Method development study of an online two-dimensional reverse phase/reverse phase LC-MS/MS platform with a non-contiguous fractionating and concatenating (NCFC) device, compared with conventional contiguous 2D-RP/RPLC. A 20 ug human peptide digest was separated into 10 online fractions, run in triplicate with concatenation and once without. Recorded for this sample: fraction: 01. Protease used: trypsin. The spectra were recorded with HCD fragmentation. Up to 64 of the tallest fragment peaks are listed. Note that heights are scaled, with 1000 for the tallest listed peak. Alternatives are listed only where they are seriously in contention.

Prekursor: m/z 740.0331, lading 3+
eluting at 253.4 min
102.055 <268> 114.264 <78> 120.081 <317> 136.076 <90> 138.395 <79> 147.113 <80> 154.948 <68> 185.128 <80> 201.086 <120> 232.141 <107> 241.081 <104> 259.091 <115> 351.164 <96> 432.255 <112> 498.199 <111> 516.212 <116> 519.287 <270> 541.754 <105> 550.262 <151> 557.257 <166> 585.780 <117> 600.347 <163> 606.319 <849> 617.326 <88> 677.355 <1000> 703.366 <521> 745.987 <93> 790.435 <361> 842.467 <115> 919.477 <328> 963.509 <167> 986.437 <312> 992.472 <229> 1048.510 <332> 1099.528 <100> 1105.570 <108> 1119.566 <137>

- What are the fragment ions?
  y2 (232.14), y4 (432.26), y5 (519.29), y6 (606.32), y7 (677.36), y8 (790.44), y9 (919.48), y10 (1048.51), y11 (1119.57), b8 (986.44), b9 (1099.53), b9^2 (550.26), b10^2 (585.78), b9-17^2 (541.75), int LA (185.13), int AE (201.09), int EE-18 (241.08), int EE (259.09), imm. E (102.06)

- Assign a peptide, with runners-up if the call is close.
  (carb)-QADLEKEELAEELASSLSGR, 98%

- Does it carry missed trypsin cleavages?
  Yes, 1; the enzyme did not cut after K6.

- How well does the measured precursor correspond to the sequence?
  The computed m/z is 740.0326; the error is therefore +0.6 ppm.

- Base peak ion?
  The peak at m/z 677.355 is y7: the last 7 residues (ASSLSGR), charge 1+.